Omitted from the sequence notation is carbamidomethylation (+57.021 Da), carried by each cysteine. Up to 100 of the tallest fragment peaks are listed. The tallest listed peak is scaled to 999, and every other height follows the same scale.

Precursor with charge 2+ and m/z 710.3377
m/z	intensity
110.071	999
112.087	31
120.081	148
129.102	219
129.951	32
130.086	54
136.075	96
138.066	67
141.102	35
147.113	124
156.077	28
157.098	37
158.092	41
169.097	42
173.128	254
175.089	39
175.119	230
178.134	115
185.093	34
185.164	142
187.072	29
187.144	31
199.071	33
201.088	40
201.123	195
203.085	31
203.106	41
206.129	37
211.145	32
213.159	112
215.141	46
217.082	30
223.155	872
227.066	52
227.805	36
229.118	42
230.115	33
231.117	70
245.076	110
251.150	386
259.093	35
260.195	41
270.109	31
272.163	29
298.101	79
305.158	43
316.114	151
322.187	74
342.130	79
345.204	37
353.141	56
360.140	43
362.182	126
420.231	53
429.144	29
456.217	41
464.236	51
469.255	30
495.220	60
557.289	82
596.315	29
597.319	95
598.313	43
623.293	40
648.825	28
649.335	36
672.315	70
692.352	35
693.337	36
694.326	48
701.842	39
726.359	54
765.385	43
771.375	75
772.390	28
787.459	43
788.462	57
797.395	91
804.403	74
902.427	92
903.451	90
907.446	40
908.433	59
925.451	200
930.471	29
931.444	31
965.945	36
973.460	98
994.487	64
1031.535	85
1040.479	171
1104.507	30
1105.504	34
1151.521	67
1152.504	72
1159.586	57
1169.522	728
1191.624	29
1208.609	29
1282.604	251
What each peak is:
m/z 110.071: immonium H
m/z 223.155: a2
m/z 1169.522: y9
m/z 251.150: b2
m/z 1282.604: y10
m/z 175.119: y1
m/z 925.451: y7
m/z 1040.479: y8
m/z 120.081: immonium F
m/z 362.182: b3-H2O
m/z 245.076: int(ED)
m/z 597.319: y4
m/z 797.395: y6
m/z 322.187: y2
m/z 1152.504: y9-NH3
m/z 1151.521: y9-H2O
m/z 495.220: b4
m/z 908.433: y7-NH3
m/z 726.359: y5
m/z 227.066: int(ED-H2O)
m/z 305.158: y2-NH3
m/z 158.092: y1-NH3
m/z 201.088: int(AE)
m/z 907.446: y7-H2O
m/z 112.087: immonium R-NH3
m/z 217.082: int(ED-CO)
m/z 469.255: y3
Sequence: HIEDQAEQFFR
Estimated probability: 99%
Modifications: none
Formula: C63H90N18O20
Calculated mass: 1418.6579 Da
Mass error: +2.1 ppm
Bond coverage: 10 of 10
Protein match: GPI-anchor transamidase (Pigk, Q9CXY9)
Taxon: Mus musculus
Measured neutral mass: 1418.661 Da
Residues the ladder does not order: none

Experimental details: The sample was taken from Mus musculus. Proteins were cut into peptides with trypsin. Precursors were fragmented using HCD; instrument: Orbitrap Exploris 480.